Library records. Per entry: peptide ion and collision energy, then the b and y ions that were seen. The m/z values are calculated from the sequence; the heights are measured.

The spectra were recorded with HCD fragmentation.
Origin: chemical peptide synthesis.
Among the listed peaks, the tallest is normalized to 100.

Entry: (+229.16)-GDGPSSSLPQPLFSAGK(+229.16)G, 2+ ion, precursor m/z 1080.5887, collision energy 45
287.192 | 16 b1
402.219 | 100 b2
433.297 | 13 y2
459.240 | 34 b3
490.319 | 30 y3
556.293 | 7 b4
561.356 | 17 y4
643.325 | 22 b5
648.388 | 20 y5
730.357 | 37 b6
795.456 | 19 y6
817.389 | 52 b7
908.540 | 6 y7
930.473 | 20 b8
1005.593 | 26 y8
1155.584 | 9 b10
1230.704 | 4 y10

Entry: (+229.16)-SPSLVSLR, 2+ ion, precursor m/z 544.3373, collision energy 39
175.119 | 100 y1
288.203 | 12 y2
317.202 | 82 b1
375.235 | 9 y3
386.240 | 4 y7++
474.303 | 5 y4
501.287 | 30 b3
587.388 | 11 y5
614.371 | 86 b4
674.420 | 11 y6
713.440 | 53 b5
771.472 | 96 y7
800.472 | 52 b6
913.556 | 17 b7

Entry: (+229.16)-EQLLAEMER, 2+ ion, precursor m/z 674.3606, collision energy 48
175.119 | 88 y1
304.162 | 8 y2
359.213 | 61 b1
435.202 | 22 y3
487.271 | 100 b2
564.245 | 4 y4
600.355 | 67 b3
635.282 | 6 y5
713.440 | 32 b4
748.366 | 5 y6
784.477 | 15 b5
861.450 | 3 y7
913.519 | 5 b6
989.508 | 4 y8

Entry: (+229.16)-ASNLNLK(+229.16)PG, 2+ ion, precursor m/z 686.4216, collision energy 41
173.092 | 7 y2
301.207 | 34 b1
388.239 | 41 b2
502.282 | 56 b3
530.350 | 20 y3
600.379 | 36 b7++
615.366 | 38 b4
643.434 | 6 y4
729.409 | 100 b5
757.477 | 8 y5
842.493 | 50 b6
870.561 | 3 y6
984.604 | 2 y7
1071.636 | 4 y8

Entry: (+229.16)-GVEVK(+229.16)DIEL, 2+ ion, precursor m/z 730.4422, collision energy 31
132.102 | 1 y1
287.192 | 5 b1
386.260 | 8 b2
486.318 | 8 b5++
515.303 | 11 b3
543.832 | 100 b6++
600.374 | 27 b7++
614.371 | 5 b4
664.895 | 45 b8++
846.513 | 4 y5
945.582 | 4 y6
1074.624 | 4 y7
1173.693 | 2 y8

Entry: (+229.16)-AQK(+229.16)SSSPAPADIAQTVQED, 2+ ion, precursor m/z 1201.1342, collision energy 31
134.045 | 4 y1
391.146 | 7 y3
692.403 | 10 b10++
749.917 | 100 b11++
786.524 | 10 b3
806.459 | 51 b12++
841.978 | 51 b13++
873.556 | 7 b4
906.007 | 69 b14++
956.531 | 45 b15++
960.588 | 10 b5
1006.065 | 14 b16++
1047.620 | 25 b6
1070.094 | 18 b17++
1134.615 | 18 b18++
1215.710 | 34 b8
1498.827 | 19 b11
1611.911 | 6 b12

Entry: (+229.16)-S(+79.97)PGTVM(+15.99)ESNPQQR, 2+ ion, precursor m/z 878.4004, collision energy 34
175.119 | 23 y1
303.178 | 4 y2
397.169 | 100 b1
528.289 | 34 y4
551.243 | 6 b3
642.332 | 9 y5
680.320 | 5 y12++
729.364 | 20 y6
751.359 | 3 b5
858.406 | 11 y7
1005.442 | 7 y8
1104.510 | 4 y9
1228.512 | 2 b9
1359.632 | 20 y12

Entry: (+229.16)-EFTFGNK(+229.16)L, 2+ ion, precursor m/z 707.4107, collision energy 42
359.213 | 100 b1
489.360 | 21 y2
506.281 | 48 b2
603.403 | 12 y3
607.329 | 44 b3
641.863 | 5 b7++
660.424 | 35 y4
754.397 | 17 b4
807.493 | 25 y5
811.419 | 15 b5
908.540 | 16 y6
925.462 | 17 b6
1055.609 | 14 y7

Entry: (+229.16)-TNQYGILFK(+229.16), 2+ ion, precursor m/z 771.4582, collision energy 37
331.218 | 49 b1
376.276 | 100 y1
445.261 | 48 b2
523.344 | 97 y2
573.319 | 83 b3
636.428 | 95 y3
736.383 | 51 b4
793.404 | 93 b5
806.534 | 80 y5
906.488 | 84 b6
969.597 | 44 y6
1019.572 | 56 b7
1097.656 | 12 y7
1166.641 | 20 b8
1211.699 | 18 y8

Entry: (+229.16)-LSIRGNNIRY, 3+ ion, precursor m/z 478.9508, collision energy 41
182.081 | 7 y1
338.182 | 10 y2
343.254 | 40 b1
350.239 | 7 b4++
430.286 | 100 b2
435.772 | 26 b6++
451.266 | 9 y3
492.793 | 93 b7++
543.370 | 24 b3
546.799 | 5 y9++
549.335 | 17 b8++
565.309 | 13 y4
679.352 | 10 y5
736.374 | 43 y6
984.579 | 9 b7

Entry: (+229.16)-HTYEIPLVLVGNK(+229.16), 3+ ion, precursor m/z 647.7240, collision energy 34
316.174 | 2 b3++
323.708 | 2 y4++
376.276 | 12 y1
380.250 | 1 y5++
380.695 | 17 b4++
437.237 | 37 b5++
468.277 | 2 b2
485.763 | 53 b6++
490.319 | 20 y2
542.305 | 47 b7++
547.340 | 100 y3
591.840 | 17 b8++
631.340 | 3 b3
646.409 | 41 y4
648.382 | 33 b9++
759.493 | 22 y5
760.383 | 25 b4
858.561 | 6 y6
873.467 | 60 b5
971.645 | 2 y7
1068.698 | 3 y8
1083.604 | 12 b7
1182.672 | 7 b8
1295.756 | 2 b9

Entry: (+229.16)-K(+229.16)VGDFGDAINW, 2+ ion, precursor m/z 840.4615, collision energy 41
205.097 | 3 y1
319.140 | 2 y2
503.310 | 3 b5++
531.821 | 5 b6++
587.428 | 11 b1
589.335 | 100 b7++
624.853 | 14 b8++
681.395 | 1 b9++
686.497 | 2 b2
738.417 | 1 b10++
743.518 | 1 b3
858.545 | 11 b4
1005.613 | 1 b5
1062.635 | 1 b6
1177.662 | 17 b7
1248.699 | 4 b8

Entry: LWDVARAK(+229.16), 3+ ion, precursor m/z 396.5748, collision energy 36
300.171 | 3 b2
302.211 | 3 y3++
337.729 | 10 y4++
376.276 | 24 y1
387.263 | 86 y5++
444.777 | 100 y6++
447.313 | 34 y2
537.817 | 74 y7++
674.451 | 1 y4
888.546 | 1 y6

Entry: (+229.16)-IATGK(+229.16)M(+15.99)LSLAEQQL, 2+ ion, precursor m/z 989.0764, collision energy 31
132.102 | 3 y1
260.160 | 28 y2
343.254 | 82 b1
388.219 | 17 y3
414.291 | 43 b2
515.339 | 28 b3
517.262 | 4 y4
572.361 | 7 b4
588.299 | 6 y5
595.373 | 22 b7++
638.889 | 39 b8++
695.431 | 58 b9++
701.383 | 4 y6
730.949 | 71 b10++
788.415 | 3 y7
795.470 | 96 b11++
859.500 | 100 b12++
923.529 | 87 b13++
929.618 | 14 b5
1076.654 | 6 b6
1189.738 | 6 b7
1276.770 | 8 b8
1389.854 | 8 b9
1405.792 | 1 y10
1460.891 | 9 b10
1462.814 | 4 y11
1563.861 | 3 y12
1589.934 | 8 b11
1634.898 | 6 y13
1717.992 | 2 b12